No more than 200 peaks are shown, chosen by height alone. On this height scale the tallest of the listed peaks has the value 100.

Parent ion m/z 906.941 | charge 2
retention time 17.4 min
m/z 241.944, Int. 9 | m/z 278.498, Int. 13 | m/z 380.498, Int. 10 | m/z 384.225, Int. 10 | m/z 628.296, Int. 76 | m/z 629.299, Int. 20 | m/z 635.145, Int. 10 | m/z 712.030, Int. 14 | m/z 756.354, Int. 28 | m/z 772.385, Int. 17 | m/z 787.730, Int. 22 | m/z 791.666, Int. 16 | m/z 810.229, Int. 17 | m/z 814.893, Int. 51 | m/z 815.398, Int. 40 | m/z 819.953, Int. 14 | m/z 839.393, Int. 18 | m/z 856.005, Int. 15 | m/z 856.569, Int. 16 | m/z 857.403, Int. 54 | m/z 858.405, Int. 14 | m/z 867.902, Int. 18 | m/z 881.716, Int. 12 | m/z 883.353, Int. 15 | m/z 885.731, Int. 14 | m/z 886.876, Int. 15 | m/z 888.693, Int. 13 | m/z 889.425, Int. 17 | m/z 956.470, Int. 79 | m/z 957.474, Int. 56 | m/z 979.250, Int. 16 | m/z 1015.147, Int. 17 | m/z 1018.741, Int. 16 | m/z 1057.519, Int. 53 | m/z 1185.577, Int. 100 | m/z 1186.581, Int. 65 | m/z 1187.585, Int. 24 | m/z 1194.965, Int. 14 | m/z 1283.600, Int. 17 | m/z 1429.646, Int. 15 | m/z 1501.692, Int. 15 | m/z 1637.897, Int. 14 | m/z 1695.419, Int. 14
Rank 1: SPKAEDGATPSPSNETPK
Match confidence: fairly high, 90%
Mods: none
Matched intensity: 65%
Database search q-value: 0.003
Neutral mass: 1811.867 Da
Peak annotations:
384.225 b4
628.296 b6
629.299 b6 M+1
756.354 b8
772.385 y7
814.893 y16++
815.398 y16++ M+1
839.393 b9-H2O
857.403 b9
858.405 b9 M+1
956.470 y9
957.474 y9 M+1
1057.519 y10
1185.577 y12
1186.581 y12 M+1
1187.585 y12 M+2
1429.646 y14

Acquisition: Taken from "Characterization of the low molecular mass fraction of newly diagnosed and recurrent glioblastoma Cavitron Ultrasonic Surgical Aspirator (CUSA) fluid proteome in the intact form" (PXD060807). Material from Homo sapiens was analysed. Recorded for this sample: material: CUSA fluid from 5-ALA negative periphery; clinical group: newly diagnosed glioblastoma; extract: <10 kDa filtrate, intact peptides (FASP); pooling: pooled across patients. No protease was used to prepare these peptides. Run on LTQ Orbitrap Elite.